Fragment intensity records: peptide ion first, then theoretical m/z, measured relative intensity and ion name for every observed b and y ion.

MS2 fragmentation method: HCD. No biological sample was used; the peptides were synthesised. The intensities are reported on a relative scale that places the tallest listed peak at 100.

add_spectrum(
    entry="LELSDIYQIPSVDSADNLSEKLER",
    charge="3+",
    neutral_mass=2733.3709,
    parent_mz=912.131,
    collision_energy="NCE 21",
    mz=np.array([243.134, 356.218, 443.250, 558.277, 671.361, 830.413, 834.424, 886.955, 950.984, 962.483, 1032.516, 1075.567, 1089.058, 1146.571, 1190.087, 1246.629, 1659.818]),
    h=np.array([32, 12, 8, 20, 24, 100, 12, 44, 36, 12, 92, 16, 16, 20, 32, 20, 4]),
    ion=["b2", "b3", "b4", "b5", "b6", "y15 2+", "b7", "y16 2+", "y17 2+", "b8", "y18 2+", "b9", "y19 2+", "y20 2+", "y21 2+", "y22 2+", "y15"]
)

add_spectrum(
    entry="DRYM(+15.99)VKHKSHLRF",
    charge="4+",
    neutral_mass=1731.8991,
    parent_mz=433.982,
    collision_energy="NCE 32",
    mz=np.array([166.086, 272.135, 286.669, 291.621, 308.844, 322.187, 330.185, 351.542, 358.855, 387.866, 394.232, 433.552, 435.199, 435.271, 462.762, 473.732, 487.931, 526.809, 537.779, 572.330, 576.343, 582.234, 659.362, 681.302, 787.457, 809.397, 924.516]),
    h=np.array([10, 19, 40, 6, 27, 15, 19, 6, 13, 13, 11, 15, 42, 77, 100, 3, 5, 31, 13, 40, 10, 18, 52, 10, 24, 6, 5]),
    ion=["y1", "b2", "y4 2+", "b4 2+", "y7 3+", "y2", "y5 2+", "y8 3+", "b8 3+", "b9 3+", "y6 2+", "b10 3+", "b3", "y3", "y7 2+", "b7 2+", "y11 3+", "y8 2+", "b8 2+", "y4", "y9 2+", "b4", "y5", "b5", "y6", "b6", "y7"]
)

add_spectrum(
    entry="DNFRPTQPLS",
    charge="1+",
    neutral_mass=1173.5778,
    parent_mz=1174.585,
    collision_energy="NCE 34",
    mz=np.array([219.134, 230.077, 316.187, 377.146, 444.245, 533.247, 642.346, 731.347, 798.447, 859.406, 945.515, 1059.558, 1069.542]),
    h=np.array([4, 22, 15, 8, 4, 60, 27, 10, 3, 13, 6, 100, 18]),
    ion=["y2", "b2", "y3", "b3", "y4", "b4", "y6", "b6", "y7", "b7", "y8", "y9", "b9"]
)

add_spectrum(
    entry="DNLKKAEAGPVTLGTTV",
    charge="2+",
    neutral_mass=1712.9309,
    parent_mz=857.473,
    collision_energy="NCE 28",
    mz=np.array([118.086, 219.134, 230.077, 320.182, 343.161, 377.203, 471.256, 490.287, 512.775, 562.309, 591.335, 599.351, 612.833, 669.375, 670.388, 686.396, 690.403, 697.886, 742.938, 748.409, 787.456, 798.933, 799.431, 799.959, 844.477, 870.468, 915.515, 927.489, 1024.542, 1044.557, 1115.594, 1123.611, 1224.658, 1243.689, 1337.742, 1371.784, 1394.764]),
    h=np.array([2, 65, 100, 17, 45, 9, 7, 37, 5, 23, 50, 33, 50, 68, 34, 7, 4, 47, 10, 57, 16, 37, 67, 21, 26, 61, 12, 34, 5, 4, 3, 71, 37, 16, 18, 3, 12]),
    ion=["y1", "y2", "b2", "y3", "b3", "y4", "b4", "y5", "b10 2+", "b11 2+", "y6", "b5", "b12 2+", "b13 2+", "b6", "y14 2+", "y7", "b14 2+", "y15 2+", "b15 2+", "y8", "b16 2+", "b7", "y16 2+", "y9", "b8", "y10", "b9", "b10", "y11", "y12", "b11", "b12", "y13", "b13", "y14", "b14"]
)